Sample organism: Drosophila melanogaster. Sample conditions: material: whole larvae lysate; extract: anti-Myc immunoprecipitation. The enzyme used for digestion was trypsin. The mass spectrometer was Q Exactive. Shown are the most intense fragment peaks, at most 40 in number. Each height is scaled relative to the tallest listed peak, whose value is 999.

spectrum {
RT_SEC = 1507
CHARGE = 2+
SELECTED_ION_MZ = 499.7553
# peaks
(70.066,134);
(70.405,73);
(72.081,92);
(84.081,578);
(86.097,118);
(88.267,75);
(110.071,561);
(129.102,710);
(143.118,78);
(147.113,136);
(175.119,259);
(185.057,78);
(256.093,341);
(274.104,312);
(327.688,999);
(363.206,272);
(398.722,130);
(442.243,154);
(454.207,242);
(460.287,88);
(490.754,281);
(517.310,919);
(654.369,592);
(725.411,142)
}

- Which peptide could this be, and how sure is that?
  DSAAHGLATR
ID confidence: 99%

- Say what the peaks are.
  175.119 = y1 +R | 460.287 = y4 +LAT | 517.310 = y5 +G | 654.369 = y6 +H | 327.688 = y6++ | 725.411 = y7 +A | 363.206 = y7++ | 398.722 = y8++ +A | 442.243 = y9++ +S | 274.104 = b3 +DSA | 185.057 = b2-H2O | 256.093 = b3-H2O | 490.754 = precursor-H2O++ | 86.097 = Imm-L/I | 110.071 = Imm-H

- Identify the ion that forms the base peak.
  m/z 327.688 represents y6++, namely the last 6 residues (HGLATR), charge 2+.